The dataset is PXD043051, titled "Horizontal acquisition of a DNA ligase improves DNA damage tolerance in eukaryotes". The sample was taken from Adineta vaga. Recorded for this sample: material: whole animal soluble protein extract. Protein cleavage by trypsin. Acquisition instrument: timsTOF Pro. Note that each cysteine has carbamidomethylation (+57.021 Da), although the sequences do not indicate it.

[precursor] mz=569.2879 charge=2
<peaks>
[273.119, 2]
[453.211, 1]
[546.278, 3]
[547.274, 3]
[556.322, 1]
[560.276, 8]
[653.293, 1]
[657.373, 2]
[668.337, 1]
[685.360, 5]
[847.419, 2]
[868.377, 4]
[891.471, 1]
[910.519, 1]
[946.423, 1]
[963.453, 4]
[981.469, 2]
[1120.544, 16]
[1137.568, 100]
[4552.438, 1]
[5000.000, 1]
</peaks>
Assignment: RLTNAEYDR
Certainty: 0.99
Modifications: none; Formula: C47H76N16O17; Explained intensity: 82%; Cleavages seen: 6 of 8; Stretches of unproven order: T3-N4, Y7-D8
Annotated peaks: 273.119 [y2-NH3], 453.211 [y3], 556.322 [b5], 560.276 [p-H2O^2], 653.293 [y5], 657.373 [a6], 668.337 [b6-NH3], 685.360 [b6], 868.377 [y7], 946.423 [b8-NH3], 963.453 [b8], 981.469 [y8], 1137.568 [p]